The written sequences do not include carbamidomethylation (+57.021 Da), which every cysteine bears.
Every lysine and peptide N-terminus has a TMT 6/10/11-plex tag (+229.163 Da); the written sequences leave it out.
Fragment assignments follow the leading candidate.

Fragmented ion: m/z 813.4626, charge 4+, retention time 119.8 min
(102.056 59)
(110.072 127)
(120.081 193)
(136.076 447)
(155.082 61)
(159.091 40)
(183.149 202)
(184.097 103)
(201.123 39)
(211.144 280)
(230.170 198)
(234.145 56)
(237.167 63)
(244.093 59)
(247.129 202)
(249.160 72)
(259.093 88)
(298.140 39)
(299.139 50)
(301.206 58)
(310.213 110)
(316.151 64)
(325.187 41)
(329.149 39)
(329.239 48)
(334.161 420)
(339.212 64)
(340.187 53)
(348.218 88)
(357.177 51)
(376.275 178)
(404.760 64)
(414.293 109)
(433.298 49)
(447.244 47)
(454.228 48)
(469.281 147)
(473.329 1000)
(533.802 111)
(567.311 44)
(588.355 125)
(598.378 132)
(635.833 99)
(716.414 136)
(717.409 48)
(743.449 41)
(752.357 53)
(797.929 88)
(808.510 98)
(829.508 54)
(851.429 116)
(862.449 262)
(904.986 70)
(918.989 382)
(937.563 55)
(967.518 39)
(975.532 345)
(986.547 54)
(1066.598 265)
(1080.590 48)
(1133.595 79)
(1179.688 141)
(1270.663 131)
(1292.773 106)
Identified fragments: 376.28 is y1 +K, 473.33 is y2 +P, 237.17 is y2(2+), 588.36 is y3 +D, 716.41 is y4 +Q, 829.51 is y5 +I, 329.24 is b1 +V, 743.45 is b5, 986.55 is b7 +EN, 1133.60 is b8 +F, 1270.66 is b9 +H, 635.83 is b9(2+), 797.93 is b12(2+) +PLN, 862.45 is b13(2+) +E, 918.99 is b14(2+) +L, 975.53 is b15(2+) +I, 1080.59 is b17(2+) +PL, 183.15 is PL-28 internal, 201.12 is SL internal, 211.14 is PL internal, 244.09 is EN internal, 298.14 is SLD-18 internal, 310.21 is PLV internal, 316.15 is SLD internal, 325.19 is PLN internal, 357.18 is LNE internal, 454.23 is PLNE internal, 567.31 is PLNEL internal, 102.06 is imm(E), 110.07 is imm(H), 120.08 is imm(F), 136.08 is imm(Y), 230.17 is intact tag
Matches:
1) VVSLDENFHPLNELIPLVYIQDPK (0.99)
Mods: only the fixed ones | Molecular formula: C146[13C]8H242N32[15N]2O42 | Intensity explained: 63% | Bond coverage: 15 of 23 | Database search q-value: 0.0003 | From protein: Alpha-2-macroglobulin (A2M, A0A8C0PDB0) | Residues: 148-171

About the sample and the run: The sample under study is from Canis lupus familiaris. Digestion was done with trypsin. Data acquired on Q Exactive Plus.